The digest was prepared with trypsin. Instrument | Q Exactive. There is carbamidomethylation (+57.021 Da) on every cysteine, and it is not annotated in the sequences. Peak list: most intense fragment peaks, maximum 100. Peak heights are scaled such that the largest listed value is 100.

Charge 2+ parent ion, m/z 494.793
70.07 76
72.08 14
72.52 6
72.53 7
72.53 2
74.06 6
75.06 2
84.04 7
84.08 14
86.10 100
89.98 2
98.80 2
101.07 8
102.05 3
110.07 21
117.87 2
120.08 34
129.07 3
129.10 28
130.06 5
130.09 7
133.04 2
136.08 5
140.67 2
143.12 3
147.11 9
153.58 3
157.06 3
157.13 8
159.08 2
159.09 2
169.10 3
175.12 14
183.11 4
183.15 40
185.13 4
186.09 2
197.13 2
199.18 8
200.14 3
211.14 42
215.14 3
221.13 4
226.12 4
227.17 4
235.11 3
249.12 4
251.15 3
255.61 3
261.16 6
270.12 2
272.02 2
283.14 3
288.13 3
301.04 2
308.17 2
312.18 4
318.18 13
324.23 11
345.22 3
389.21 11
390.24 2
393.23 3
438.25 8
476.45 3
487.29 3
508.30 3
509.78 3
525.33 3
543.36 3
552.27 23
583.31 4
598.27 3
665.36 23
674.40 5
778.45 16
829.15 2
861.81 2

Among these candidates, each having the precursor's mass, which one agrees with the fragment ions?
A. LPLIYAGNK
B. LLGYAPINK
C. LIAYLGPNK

A, peptide LPLIYAGNK.

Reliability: almost certain, 99%
Annotation: 70.07: Imm-P; 84.08: Imm-K-NH3; 86.10: Imm-L/I; 101.07: int(AG-CO); 129.07: int(AG); 129.10: y1-H2O; 130.09: y1-NH3; 136.08: Imm-Y; 147.11: y1; 183.15: a2; 199.18: int(LI-CO); 211.14: b2; 227.17: int(LI); 235.11: int(YA); 261.16: y2; 318.18: y3; 324.23: b3; 389.21: y4; 390.24: int(LIY); 438.25: y8^2; 552.27: y5; 665.36: y6; 778.45: y7